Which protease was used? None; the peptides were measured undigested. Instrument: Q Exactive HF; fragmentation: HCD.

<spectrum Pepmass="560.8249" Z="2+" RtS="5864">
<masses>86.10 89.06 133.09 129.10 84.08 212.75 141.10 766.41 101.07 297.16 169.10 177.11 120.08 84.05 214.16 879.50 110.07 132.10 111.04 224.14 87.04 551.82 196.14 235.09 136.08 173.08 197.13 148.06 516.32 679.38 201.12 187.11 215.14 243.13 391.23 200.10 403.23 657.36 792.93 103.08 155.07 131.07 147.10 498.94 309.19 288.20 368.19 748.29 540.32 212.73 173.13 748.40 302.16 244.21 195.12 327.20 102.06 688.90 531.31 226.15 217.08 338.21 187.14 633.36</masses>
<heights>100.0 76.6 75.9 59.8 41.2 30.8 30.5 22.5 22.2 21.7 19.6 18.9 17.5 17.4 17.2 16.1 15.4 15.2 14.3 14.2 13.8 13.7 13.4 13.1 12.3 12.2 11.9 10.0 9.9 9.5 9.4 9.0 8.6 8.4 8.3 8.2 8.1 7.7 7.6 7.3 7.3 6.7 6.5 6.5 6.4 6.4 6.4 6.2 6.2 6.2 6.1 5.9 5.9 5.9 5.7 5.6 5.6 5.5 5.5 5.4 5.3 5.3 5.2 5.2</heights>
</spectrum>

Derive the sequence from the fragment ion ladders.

Precursor m/z 560.8249 at 2+ works out to 1119.635 Da neutral mass.

y series from the C-terminal end, starting value H2O + H+ (19.018):
y1 132.10: +113.08 = L/I
y2 288.20: +156.10 = R
y3 403.23: +115.03 = D
y4 516.32: +113.09 = L/I
y5 679.38: +163.06 = Y
y6 766.41: +87.03 = S
y7 879.50: +113.09 = L/I
From the final y ion to the whole peptide (MH+): 241.14 = a gap (could be L/I + Q, in either order)

Reading, N- to C-terminus: <gap 241.14>LSYLDRL (unresolved stretches are given as masses). Any L could be I.

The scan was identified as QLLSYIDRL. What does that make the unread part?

- QL: calculated 241.143, observed 241.14
Whole peptide: calculated 1119.629 Da, measured 1119.635.

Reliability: high, 99%
Explained peaks: 86.10 is imm L/I, 766.41 is y_6, 101.07 is a_1, 84.05 is imm Q-NH3, 214.16 is a_2, 879.50 is y_7, 132.10 is y_1, 224.14 is b_2-H2O, 551.82 is precursor-H2O^2+, 136.08 is imm Y, 516.32 is y_4, 679.38 is y_5, 403.23 is y_3, 288.20 is y_2, 748.40 is y_6-H2O, 338.21 is b_3-NH3